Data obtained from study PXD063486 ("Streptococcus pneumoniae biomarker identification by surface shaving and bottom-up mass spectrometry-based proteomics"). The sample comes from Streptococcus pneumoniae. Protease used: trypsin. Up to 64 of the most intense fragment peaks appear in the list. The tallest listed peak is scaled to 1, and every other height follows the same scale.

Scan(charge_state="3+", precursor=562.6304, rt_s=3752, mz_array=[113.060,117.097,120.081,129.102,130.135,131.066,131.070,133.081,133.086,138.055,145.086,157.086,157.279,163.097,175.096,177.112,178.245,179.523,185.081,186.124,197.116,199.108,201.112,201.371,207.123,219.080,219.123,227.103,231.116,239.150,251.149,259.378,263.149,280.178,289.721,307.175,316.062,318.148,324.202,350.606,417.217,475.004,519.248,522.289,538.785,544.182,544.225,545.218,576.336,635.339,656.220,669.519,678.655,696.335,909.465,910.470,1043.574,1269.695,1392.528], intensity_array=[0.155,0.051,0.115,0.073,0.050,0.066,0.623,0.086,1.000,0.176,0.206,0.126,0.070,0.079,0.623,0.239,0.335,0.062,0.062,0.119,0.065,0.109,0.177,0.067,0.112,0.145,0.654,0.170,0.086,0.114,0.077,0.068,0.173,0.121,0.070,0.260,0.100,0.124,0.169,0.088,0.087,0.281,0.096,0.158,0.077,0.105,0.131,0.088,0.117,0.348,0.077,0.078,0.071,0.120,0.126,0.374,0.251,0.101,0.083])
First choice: AM(+15.99)VVPEPEQLAETKK, strong
Formula: C73H124N18O25S
Monoisotopic mass: 1684.8706 Da
Precursor mass error: -0.7 ppm
Matched intensity: 13%
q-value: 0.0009
Matched peaks: y1-H2O 129.102, b2 219.080, b3 318.148, b4 417.217, y9²⁺ 522.289, y5 576.336, y11²⁺ 635.339, y9 1043.574